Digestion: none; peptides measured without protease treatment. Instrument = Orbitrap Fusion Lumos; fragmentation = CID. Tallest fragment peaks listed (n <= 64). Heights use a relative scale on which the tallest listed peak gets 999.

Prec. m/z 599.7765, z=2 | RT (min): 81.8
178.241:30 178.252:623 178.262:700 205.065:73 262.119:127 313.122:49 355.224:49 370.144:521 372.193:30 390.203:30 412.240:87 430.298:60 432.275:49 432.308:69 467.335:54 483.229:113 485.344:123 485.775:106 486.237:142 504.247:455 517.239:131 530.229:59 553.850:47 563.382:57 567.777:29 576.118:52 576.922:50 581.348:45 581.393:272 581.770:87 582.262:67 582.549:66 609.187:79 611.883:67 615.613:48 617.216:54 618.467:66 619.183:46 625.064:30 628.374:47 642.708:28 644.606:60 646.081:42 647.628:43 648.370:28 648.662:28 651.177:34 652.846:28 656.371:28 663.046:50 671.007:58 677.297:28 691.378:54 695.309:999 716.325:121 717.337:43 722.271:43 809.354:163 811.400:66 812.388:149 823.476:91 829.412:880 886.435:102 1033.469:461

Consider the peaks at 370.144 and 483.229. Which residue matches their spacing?
The peaks are 113.085 apart, matching leucine or isoleucine (L/I) with residue mass 113.084.

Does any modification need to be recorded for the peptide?
Yes. What should be reported: oxidation on M9.

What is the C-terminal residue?
Phenylalanine (F)

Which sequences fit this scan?
EIFNPDIGM(+15.99)F, probability 0.99

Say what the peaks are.
int(GM(+15.99)) at 205.065, int(FN) at 262.119, y2+ at 313.122, y3+ at 370.144, b3-H2O+ at 372.193, b3+ at 390.203, y4+ at 483.229, b4-H2O+ at 486.237, b4+ at 504.247, int(PDIGM(+15.99)) at 530.229, parent-CH4SO++ at 567.777, y6-H2O+ at 677.297, y6+ at 695.309, b6+ at 716.325, y7+ at 809.354, b7-H2O+ at 811.400, b7-NH3+ at 812.388, b7+ at 829.412, b8+ at 886.435, b9+ at 1033.469

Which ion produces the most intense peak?
The ion at m/z 695.309 is y6+, corresponding to the last 6 residues (PDIGMF), charge 1+.

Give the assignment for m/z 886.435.
At m/z 886.435 the ion is b8+, which denotes the first 8 residues (EIFNPDIG), charge 1+.